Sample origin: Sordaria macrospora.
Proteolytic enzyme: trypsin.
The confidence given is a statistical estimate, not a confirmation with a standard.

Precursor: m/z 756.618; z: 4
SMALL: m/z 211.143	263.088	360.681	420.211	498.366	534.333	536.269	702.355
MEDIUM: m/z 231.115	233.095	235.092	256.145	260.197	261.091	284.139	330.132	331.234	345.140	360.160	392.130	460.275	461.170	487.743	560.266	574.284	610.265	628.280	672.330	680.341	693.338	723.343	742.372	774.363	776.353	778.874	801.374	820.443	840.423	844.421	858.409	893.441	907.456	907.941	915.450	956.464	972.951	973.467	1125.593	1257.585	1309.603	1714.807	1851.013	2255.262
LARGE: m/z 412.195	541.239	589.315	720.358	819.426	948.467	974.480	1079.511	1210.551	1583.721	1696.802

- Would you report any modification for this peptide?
  No, none.

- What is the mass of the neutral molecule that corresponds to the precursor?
  The m/z less the proton mass (1.00728), all multiplied by 4, is 3022.443 Da.

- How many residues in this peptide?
  Length: 26 residues.

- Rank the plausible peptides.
  #1 DGKKESESLPWQESLVMMEVMEEALK: confident, 99%

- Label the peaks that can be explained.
  internal LP at 211.143, internal VM at 231.115, internal ME-28 at 233.095, internal MM-28 at 235.092, internal PW-28 at 256.145, y2 at 260.197, internal ME at 261.091, internal MM at 263.088, internal PW at 284.139, y3 at 331.234, internal QES at 345.140, internal MEV at 360.160, y6(2+) at 360.681, internal MME at 392.130, internal PWQ at 412.195, y4 at 460.275, internal MEEA at 461.170, b9(2+) at 487.743, b10(2+) at 536.269, internal PWQE at 541.239, y5 at 589.315, b12(2+) at 693.338, y6-18 at 702.355, y6 at 720.358, b7 at 774.363, b14(2+) at 801.374, y7 at 819.426, b16(2+) at 907.456, y8 at 948.467, b9-18 at 956.464, b9 at 974.480, y9 at 1079.511, y10 at 1210.551, b14-18 at 1583.721, b15-18 at 1696.802

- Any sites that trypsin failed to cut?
  The peptide has 2, after K3 and K4.

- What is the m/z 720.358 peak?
  The m/z 720.358 peak is y6, meaning the last 6 residues (MEEALK), charge 1+.

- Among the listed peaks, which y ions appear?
  y2, y3, y4, y5, y6, y7, y8, y9 and y10.